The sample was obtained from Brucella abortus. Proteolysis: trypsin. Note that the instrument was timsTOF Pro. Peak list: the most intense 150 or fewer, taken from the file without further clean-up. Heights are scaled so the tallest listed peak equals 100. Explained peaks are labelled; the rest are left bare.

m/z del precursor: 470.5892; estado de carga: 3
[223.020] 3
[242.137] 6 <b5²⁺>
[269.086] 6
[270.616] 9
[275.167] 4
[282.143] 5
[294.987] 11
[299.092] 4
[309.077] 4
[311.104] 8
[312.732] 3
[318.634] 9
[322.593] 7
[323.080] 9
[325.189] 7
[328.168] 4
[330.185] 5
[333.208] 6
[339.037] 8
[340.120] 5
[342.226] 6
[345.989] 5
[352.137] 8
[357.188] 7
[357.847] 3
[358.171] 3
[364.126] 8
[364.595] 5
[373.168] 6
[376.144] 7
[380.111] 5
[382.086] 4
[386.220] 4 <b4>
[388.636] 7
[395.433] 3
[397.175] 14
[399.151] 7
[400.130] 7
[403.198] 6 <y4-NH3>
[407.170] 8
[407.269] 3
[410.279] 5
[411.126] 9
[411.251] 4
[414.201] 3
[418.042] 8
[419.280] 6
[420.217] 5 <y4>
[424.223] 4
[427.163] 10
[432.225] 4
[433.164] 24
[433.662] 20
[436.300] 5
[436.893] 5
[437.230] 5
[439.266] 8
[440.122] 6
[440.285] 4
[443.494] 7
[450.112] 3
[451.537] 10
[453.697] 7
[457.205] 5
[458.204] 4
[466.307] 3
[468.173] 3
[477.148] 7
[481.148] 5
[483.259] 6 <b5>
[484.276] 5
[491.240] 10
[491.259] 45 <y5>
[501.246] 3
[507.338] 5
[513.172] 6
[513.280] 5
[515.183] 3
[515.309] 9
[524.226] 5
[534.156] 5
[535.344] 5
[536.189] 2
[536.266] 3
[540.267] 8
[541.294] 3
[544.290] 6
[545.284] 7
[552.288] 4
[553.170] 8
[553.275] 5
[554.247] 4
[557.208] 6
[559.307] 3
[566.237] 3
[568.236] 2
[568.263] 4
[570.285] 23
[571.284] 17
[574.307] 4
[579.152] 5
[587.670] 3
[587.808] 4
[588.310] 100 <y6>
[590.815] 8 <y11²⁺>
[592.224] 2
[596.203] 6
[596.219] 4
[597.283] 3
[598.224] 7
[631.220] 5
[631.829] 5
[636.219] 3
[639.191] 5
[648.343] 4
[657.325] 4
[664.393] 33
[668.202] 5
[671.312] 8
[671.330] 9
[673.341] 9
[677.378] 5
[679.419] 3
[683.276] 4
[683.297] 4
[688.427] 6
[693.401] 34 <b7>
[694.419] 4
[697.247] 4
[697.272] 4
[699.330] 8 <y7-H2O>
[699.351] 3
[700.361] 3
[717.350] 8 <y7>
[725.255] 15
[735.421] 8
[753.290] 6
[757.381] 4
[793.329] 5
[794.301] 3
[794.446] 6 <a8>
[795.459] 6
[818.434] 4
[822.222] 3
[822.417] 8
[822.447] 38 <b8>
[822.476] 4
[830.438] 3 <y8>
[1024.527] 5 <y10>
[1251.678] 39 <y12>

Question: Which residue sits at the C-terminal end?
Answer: That is arginine (R).

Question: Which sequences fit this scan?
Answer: SAARPPLEPAGSTR [99%]